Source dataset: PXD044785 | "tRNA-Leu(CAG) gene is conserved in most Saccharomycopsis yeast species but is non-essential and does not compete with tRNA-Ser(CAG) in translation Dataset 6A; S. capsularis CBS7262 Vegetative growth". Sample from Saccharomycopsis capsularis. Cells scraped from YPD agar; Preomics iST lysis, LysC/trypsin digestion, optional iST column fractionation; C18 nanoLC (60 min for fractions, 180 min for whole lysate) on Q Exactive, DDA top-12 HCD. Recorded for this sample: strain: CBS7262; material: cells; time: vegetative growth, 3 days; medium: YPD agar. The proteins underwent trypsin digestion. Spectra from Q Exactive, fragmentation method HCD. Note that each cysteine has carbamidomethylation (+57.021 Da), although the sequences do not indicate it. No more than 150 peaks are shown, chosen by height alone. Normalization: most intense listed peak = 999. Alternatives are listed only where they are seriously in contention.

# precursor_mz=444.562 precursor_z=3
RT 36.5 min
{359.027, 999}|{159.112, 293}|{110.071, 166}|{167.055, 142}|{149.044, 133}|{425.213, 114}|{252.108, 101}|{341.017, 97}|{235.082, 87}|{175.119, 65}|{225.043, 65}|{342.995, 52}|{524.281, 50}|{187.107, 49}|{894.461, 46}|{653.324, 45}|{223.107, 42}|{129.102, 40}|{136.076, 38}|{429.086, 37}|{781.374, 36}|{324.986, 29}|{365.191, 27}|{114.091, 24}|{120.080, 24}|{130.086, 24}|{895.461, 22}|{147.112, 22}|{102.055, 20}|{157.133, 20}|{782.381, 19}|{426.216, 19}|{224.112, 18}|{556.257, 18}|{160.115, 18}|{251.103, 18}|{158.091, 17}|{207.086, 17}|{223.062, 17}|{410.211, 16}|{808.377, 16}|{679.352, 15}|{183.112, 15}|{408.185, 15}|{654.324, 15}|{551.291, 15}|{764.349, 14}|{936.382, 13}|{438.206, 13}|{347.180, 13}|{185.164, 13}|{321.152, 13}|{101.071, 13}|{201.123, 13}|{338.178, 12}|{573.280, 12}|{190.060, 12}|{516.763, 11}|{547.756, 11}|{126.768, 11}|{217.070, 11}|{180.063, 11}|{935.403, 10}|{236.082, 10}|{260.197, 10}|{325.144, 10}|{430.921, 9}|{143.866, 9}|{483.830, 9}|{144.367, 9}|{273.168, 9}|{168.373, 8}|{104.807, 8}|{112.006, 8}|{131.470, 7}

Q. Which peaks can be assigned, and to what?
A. 101.07 imm Q | 102.06 imm E | 110.07 imm H | 136.08 imm Y | 158.09 y1-NH3 | 159.11 a2 | 160.12 a2 M+1 | 175.12 y1 | 187.11 b2 | 321.15 y2-NH3 | 338.18 y2 | 365.19 NHL internal | 408.19 y3-NH3 | 410.21 a4 | 425.21 y3 | 426.22 y3 M+1 | 438.21 b4 | 524.28 y4 | 551.29 b5 | 573.28 y9^2 | 653.32 y5 | 654.32 y5 M+1 | 679.35 b6 | 764.35 y6-NH3 | 781.37 y6 | 782.38 y6 M+1 | 808.38 b7 | 894.46 y7 | 895.46 y7 M+1

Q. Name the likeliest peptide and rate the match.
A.
1) SVNHLQEVSYR (0.99)